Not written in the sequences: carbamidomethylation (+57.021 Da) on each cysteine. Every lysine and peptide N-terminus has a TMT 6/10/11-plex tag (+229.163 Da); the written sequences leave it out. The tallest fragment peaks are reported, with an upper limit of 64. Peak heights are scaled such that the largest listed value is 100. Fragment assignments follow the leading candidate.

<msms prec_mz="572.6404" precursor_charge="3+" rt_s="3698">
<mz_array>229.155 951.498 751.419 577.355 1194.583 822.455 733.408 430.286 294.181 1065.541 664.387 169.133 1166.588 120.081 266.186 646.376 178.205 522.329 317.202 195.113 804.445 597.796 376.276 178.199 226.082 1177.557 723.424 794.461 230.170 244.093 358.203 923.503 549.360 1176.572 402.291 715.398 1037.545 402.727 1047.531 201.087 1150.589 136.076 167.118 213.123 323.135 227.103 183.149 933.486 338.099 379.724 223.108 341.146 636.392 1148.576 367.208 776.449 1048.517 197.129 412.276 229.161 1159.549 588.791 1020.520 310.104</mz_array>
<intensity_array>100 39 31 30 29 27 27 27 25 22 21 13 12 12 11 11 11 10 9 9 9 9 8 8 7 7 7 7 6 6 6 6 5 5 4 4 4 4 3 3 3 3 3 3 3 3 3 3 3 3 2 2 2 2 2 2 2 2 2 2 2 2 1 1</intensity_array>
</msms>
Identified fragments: 229.155 is y2; 522.329 is y5; 317.202 is b1; 430.286 is b2; 577.355 is b3; 664.387 is b4; 751.419 is b5; 822.455 is b6; 951.498 is b7; 1065.541 is b8; 1194.583 is b9; 412.276 is b2-H2O; 646.376 is b4-H2O; 733.408 is b5-H2O; 804.445 is b6-H2O; 933.486 is b7-H2O; 1047.531 is b8-H2O; 1048.517 is b8-NH3; 1176.572 is b9-H2O; 1177.557 is b9-NH3; 402.291 is a2; 549.360 is a3; 636.392 is a4; 723.424 is a5; 794.461 is a6; 923.503 is a7; 1037.545 is a8; 1166.588 is a9; 167.118 is int PP-CO; 169.133 is int PV-CO; 195.113 is int PP; 197.129 is int PV; 201.087 is int AE; 226.082 is int EN-H2O; 227.103 is int EP; 244.093 is int EN; 294.181 is int PPV; 323.135 is int NEP-H2O; 341.146 is int NEP; 120.081 is immonium F; 230.170 is cleaved tag
Sequence: SLFSSAENEPPVPL
Conf.: 0.99
Formula: C75[13C]4H123N16[15N]O25
Bonds covered: 10 of 13
Protein's organism: Mus musculus
Neutral mass: 1714.899 Da
Specificity: one end was not made by the enzyme
Order taken from the database: P10-V12, P13-L14

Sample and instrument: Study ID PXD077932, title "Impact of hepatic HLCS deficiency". The sample is from Mus musculus. The sample: run type: fraction series; material: liver; genotype: Hlcs floxed; time: 24 h fasted; tmt mix: eGFP-injected control and iCre-injected Hlcs liver knockout; fraction: 2. Protease for the digest: trypsin. Recorded with HCD fragmentation (instrument: Orbitrap Fusion Lumos).